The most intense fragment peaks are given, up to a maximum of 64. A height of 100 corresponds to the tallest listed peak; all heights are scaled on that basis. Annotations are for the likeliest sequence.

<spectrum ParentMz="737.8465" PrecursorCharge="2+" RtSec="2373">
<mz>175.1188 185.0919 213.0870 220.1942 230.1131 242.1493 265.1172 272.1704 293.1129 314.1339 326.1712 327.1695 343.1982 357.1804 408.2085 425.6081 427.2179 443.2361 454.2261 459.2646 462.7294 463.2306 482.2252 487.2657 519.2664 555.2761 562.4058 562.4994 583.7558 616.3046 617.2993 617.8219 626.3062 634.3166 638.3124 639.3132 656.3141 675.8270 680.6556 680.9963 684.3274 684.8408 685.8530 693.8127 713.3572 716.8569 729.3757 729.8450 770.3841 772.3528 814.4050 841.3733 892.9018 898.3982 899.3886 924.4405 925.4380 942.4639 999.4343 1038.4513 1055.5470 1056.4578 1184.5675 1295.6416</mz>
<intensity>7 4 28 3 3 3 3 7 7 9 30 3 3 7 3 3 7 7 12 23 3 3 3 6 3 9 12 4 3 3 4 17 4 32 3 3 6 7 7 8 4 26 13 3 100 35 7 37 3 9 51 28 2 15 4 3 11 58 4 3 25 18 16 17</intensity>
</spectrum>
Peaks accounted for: [(175.12, "y1 +R"), (272.17, "y2 +P"), (487.27, "y4 +NT"), (616.30, "y5 +E"), (713.36, "y6 +P"), (357.18, "y6++"), (814.41, "y7 +T"), (942.46, "y8 +Q"), (1055.55, "y9 +I"), (925.44, "y8-NH3"), (462.73, "y8-H2O++"), (519.27, "y9-H2O++"), (634.32, "y11-H2O++"), (841.37, "b7-H2O"), (230.11, "internal-QT"), (242.15, "internal-IQ"), (343.20, "internal-IQT")]
Proposed sequence: [Acetyl]-M[Oxidation]TEIQTPENTPR, 99%
PTMs: acetylation on the N-terminus and oxidation on M1
Formula: C60H99N17O24S
Precursor mass error: +1.0 ppm
From protein: Structural maintenance of chromosomes protein 4 (SMC4, Q9NTJ3)
Precursor neutral mass: 1473.678 Da

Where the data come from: Source species: Homo sapiens. The sample: strain: NB4; material: cells; medium: RPMI-1640; method: label-free nanoLC-MS/MS, Q Exactive, Top10 HCD. The sample was digested using trypsin. Note that fragmentation was by HCD.